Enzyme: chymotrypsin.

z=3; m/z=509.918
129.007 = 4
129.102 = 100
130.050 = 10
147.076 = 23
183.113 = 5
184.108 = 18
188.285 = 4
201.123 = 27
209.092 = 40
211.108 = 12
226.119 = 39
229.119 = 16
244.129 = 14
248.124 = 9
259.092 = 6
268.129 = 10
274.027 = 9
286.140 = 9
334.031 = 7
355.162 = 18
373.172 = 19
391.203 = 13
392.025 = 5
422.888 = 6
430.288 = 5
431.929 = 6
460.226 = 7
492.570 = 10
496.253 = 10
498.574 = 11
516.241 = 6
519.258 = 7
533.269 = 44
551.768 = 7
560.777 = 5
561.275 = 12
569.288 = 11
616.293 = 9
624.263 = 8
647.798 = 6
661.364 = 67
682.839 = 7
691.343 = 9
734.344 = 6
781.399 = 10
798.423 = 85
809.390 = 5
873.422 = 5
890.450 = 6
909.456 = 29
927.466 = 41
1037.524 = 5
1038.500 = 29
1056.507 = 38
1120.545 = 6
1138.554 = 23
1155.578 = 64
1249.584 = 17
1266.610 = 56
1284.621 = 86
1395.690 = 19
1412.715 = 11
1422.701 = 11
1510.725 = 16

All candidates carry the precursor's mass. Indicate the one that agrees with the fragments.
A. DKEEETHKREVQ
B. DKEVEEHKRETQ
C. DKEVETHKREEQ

Candidate B: DKEVEEHKRETQ.

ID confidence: 99%
Annotation:
mz,ion
1284.621,y10
798.423,y6
661.364,y5
1155.578,y9
1266.610,y10-H2O
533.269,y4
927.466,y7
226.119,b2-H2O
1056.507,y8
909.456,y7-H2O
1038.500,y8-H2O
201.123,internal-EV-CO
147.076,y1
1138.554,y9-NH3
373.172,b3
1395.690,y11-NH3
355.162,b3-H2O
229.119,internal-EV
244.129,b2
391.203,y6-NH3++
211.108,internal-EV-H2O
1412.715,y11
569.288,y9-H2O++
130.050,y1-NH3
781.399,y6-NH3
248.124,y2
691.343,b11++
516.241,y4-NH3
259.092,internal-EE